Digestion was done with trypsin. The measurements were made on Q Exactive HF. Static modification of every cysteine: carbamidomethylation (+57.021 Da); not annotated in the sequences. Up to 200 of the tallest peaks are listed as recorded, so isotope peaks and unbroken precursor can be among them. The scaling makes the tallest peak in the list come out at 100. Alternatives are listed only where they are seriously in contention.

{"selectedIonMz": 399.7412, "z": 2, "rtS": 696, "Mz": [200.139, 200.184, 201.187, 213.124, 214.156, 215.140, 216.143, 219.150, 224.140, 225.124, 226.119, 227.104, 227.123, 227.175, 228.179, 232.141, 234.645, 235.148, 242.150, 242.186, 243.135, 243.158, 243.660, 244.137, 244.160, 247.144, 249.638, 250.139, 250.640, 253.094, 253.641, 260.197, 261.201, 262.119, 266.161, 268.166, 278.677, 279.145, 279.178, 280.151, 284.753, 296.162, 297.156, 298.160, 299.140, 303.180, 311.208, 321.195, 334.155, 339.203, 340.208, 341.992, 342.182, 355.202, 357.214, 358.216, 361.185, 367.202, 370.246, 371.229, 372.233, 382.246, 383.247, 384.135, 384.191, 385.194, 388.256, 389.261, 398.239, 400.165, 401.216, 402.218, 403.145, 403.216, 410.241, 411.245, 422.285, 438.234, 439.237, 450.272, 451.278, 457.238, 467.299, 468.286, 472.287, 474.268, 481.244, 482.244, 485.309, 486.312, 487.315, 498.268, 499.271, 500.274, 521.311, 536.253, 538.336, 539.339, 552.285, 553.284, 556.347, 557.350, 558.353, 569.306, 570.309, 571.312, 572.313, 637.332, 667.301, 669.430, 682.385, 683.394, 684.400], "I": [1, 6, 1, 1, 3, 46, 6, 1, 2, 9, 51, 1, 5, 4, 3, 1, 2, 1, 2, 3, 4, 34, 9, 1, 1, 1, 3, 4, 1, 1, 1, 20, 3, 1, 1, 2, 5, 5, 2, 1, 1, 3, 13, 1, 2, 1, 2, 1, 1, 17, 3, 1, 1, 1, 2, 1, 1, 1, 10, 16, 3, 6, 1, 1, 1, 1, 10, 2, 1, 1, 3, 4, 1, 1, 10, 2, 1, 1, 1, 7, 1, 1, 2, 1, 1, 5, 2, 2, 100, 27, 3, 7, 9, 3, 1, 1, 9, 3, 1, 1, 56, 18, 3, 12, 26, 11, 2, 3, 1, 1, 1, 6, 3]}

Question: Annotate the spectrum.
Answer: 260.197 is y2 +IK, 388.256 is y3 +Q, 485.309 is y4 +P, 243.158 is y4(2+), 556.347 is y5 +A, 278.677 is y5(2+), 669.430 is y6 +I, 243.135 is b2 +EI, 242.186 is y2-H2O, 370.246 is y3-H2O, 371.229 is y3-NH3, 467.299 is y4-H2O, 468.286 is y4-NH3, 234.645 is y4-NH3(2+), 225.124 is b2-H2O, 296.162 is b3-H2O, 215.140 is a2, 214.156 is int QI-CO, 226.119 is int PQ, 242.150 is int QI, 297.156 is int APQ, 339.203 is int PQI, 410.241 is int IAPQ, 216.143 is a2 isotope, 227.123 is int PQ isotope, 235.148 is y4-NH3(2+) isotope, 243.660 is y4(2+) isotope, 244.137 is b2 isotope, 244.160 is y4(2+) 2nd isotope, 261.201 is y2 isotope, 279.178 is y5(2+) isotope, 298.160 is int APQ isotope, 340.208 is int PQI isotope, 372.233 is y3-NH3 isotope, 389.261 is y3 isotope, 411.245 is int IAPQ isotope, 486.312 is y4 isotope, 487.315 is y4 2nd isotope, 557.350 is y5 isotope, 558.353 is y5 2nd isotope

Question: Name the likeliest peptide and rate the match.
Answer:
- EIAPQIK [high, 99%]
Apparently also in the isolation window: IIAPPER (2+), giving 227.175 is b2, 401.216 is y3, 498.268 is y4, 569.306 is y5, 682.385 is y6